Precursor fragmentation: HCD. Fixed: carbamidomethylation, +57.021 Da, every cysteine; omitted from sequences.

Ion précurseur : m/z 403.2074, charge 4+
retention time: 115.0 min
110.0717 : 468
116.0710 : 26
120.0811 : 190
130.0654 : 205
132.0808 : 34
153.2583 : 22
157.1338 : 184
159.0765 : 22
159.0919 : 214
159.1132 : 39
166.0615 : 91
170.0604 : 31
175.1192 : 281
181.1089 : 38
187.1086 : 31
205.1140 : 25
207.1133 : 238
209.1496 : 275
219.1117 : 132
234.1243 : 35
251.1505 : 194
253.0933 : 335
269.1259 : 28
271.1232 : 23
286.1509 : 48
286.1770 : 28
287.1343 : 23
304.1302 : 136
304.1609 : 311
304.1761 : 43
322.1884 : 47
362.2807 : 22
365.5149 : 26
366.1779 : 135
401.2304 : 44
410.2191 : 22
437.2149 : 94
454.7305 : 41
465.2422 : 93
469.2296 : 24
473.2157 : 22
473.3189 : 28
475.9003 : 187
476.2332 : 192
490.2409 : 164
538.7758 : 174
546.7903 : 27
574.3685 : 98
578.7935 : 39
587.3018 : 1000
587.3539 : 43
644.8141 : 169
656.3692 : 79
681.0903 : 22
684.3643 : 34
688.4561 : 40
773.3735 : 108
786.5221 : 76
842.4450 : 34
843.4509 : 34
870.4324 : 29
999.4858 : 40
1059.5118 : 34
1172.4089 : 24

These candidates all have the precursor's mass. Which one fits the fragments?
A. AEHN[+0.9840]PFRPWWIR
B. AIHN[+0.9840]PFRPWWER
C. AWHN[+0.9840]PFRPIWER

B fits best.

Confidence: very strong
Annotated peaks:
587.3018 y(8)^2+
110.0717 imm(H)
253.0933 int(HN[+0.9840])
304.1609 y(2)
175.1192 y(1)
159.0919 imm(W)
251.1505 int(IH)
476.2332 y(10)^3+ isotope
120.0811 imm(F)
475.9003 y(10)^3+
157.1338 a(2)
538.7758 y(7)^2+
644.8141 y(9)^2+
490.2409 y(3)
366.1779 int(IHN[+0.9840])
219.1117 b(4)^2+
773.3735 y(5)
437.2149 b(4)
465.2422 y(6)^2+
286.1509 y(2)-18
322.1884 b(3)
401.2304 int(PFR)
304.1761 b(3)-18
578.7935 y(8)-17^2+
684.3643 int(PFRPW)
1059.5118 y(7)-17
287.1343 y(2)-17
473.2157 y(3)-17
410.2191 b(7)-18^2+